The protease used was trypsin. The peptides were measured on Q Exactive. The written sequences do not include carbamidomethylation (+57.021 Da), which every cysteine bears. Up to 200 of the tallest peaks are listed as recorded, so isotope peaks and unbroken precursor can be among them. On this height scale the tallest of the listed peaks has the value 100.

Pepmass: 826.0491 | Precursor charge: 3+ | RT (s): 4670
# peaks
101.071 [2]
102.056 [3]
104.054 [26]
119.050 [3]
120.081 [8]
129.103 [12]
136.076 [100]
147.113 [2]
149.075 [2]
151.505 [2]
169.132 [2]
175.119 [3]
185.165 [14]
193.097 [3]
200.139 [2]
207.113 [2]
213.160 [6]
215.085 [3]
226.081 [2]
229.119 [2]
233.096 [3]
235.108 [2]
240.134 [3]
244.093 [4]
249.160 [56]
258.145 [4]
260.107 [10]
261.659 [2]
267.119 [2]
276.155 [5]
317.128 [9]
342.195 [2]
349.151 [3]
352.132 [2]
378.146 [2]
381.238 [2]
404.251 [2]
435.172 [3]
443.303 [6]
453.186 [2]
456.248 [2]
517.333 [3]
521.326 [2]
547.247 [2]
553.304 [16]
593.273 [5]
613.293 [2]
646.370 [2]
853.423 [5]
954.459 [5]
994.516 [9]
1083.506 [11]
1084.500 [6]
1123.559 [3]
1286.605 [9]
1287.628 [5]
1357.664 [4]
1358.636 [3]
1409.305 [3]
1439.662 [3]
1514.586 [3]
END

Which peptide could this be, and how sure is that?
YIMQGYMTMAYEAYNELKEK (0.99)

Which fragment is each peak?
147.11: y1 +K
276.16: y2 +E
404.25: y3 +K
517.33: y4 +L
646.37: y5 +E
994.52: y8 +AYN
1123.56: y9 +E
1286.61: y10 +Y
1357.66: y11 +A
593.27: b5
129.10: y1-H2O
258.15: y2-H2O
249.16: a2
207.11: int(AY-CO)
215.09: int(MT-H2O)
226.08: int(NE-H2O)
233.10: int(MT)
235.11: int(AY)
244.09: int(NE)
260.11: int(MQ)
317.13: int(MQG)
349.15: int(QGY)
352.13: int(GYM)
435.17: int(MTMA)
101.07: imm. Q
102.06: imm. E
104.05: imm. M
136.08: imm. Y

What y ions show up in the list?
y1, y2, y3, y4, y5, y8, y9, y10 and y11.

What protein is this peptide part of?
Diaminopropionate ammonia-lyase (ygeX, A0A0B7GRS5, Treponema phagedenis), residues 202 to 221.

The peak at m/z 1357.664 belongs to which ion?
The peak at m/z 1357.664 is y11: the last 11 residues (AYEAYNELKEK), charge 1+.

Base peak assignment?
The peak at m/z 136.076 comes from imm. Y, that is, the immonium ion of tyrosine.